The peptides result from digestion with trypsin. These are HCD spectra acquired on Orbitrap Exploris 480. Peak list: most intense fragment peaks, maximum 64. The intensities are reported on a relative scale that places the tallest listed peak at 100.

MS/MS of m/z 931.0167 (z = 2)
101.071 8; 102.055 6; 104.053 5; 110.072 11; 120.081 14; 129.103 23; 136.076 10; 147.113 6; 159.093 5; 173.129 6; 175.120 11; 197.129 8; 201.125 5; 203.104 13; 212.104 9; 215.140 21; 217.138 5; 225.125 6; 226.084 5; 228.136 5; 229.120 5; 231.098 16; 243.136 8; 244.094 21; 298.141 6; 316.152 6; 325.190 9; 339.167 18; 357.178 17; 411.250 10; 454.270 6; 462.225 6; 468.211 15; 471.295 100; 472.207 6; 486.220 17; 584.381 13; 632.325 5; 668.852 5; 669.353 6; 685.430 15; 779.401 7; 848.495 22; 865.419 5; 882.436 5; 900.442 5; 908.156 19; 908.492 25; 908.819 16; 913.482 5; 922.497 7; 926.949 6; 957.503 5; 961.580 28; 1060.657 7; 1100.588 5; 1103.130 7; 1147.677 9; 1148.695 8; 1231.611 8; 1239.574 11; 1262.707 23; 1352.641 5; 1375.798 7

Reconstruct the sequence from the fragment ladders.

Precursor m/z 931.0167, charge 2+, neutral mass 1860.019 Da.

For the y series, read from the C-terminus and start from water plus a proton (19.018):
y1 147.113: +128.095 = K
y? 471.295: +324.182 = unidentified residues
y? 584.381: +113.086 = L/I
y? 685.430: +101.049 = T
y? 848.495: +163.065 = Y
y? 961.580: +113.085 = L/I
y? 1060.657: +99.077 = V
y? 1147.677: +87.020 = S
y? 1262.707: +115.030 = D
y? 1375.798: +113.091 = L/I
Going from the last y ion to the whole peptide (MH+): 485.23 = unidentified residues

b-ion series, N-terminus onward, starting at 1.007 (a proton):
b2 243.136: +242.129 = a gap that could be E + L/I, or K + N
b3 357.178: +114.042 = N
b4 486.220: +129.042 = E
b? 900.442: +414.222 = unidentified residues

Together the steps give (242.129 Da)NELDSVLYTL(324.182 Da)K, with each open stretch written as its mass. Any L could be I.

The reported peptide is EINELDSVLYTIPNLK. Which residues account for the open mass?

- EI: calculated 242.127, observed 242.129
- PNL: calculated 324.180, observed 324.182
Calculated mass 1859.988 Da; observed 1860.019 Da.

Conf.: 90%
Fragment ions: [(102.06, "a1"), (129.10, "y1-H2O"), (136.08, "imm Y"), (147.11, "y1"), (201.13, "internal LD-CO"), (212.10, "internal PN"), (215.14, "a2"), (225.13, "b2-H2O"), (226.08, "internal NE-H2O"), (228.14, "internal IN"), (229.12, "internal LD"), (243.14, "b2"), (244.09, "internal NE"), (298.14, "internal LDS-H2O"), (316.15, "internal LDS"), (325.19, "internal IPN"), (339.17, "b3-H2O"), (357.18, "b3"), (454.27, "y4-NH3"), (468.21, "b4-H2O"), (471.30, "y4"), (472.21, "internal NELD"), (486.22, "b4"), (584.38, "y5"), (685.43, "y6"), (848.50, "y7"), (882.44, "b8-H2O"), (900.44, "b8"), (922.50, "parent-NH3++"), (961.58, "y8"), (1060.66, "y9"), (1147.68, "y10"), (1262.71, "y11"), (1375.80, "y12")]